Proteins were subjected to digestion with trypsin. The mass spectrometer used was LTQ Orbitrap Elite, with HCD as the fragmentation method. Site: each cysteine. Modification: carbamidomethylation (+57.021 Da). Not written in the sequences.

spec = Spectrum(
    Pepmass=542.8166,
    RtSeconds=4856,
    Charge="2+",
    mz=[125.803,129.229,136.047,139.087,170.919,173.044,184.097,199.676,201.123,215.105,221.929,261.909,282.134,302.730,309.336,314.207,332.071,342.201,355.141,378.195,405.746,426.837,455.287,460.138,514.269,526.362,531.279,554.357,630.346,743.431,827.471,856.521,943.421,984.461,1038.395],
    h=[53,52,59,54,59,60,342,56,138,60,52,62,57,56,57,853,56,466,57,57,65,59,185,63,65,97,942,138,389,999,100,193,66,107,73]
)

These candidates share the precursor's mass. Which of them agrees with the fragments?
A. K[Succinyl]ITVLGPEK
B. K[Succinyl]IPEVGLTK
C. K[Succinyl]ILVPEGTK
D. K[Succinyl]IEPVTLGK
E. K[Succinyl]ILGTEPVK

The answer is C. The matched b and y ions number 3 for A, 3 for B, 7 for C, 3 for D and 5 for E.

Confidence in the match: fairly high, 90%
Fragment annotation:
y5	531.279
y6	630.346
y7	743.431
y8	856.521
b2	342.201
b3	455.287
b4	554.357
a1	201.123
a2	314.207
a4	526.362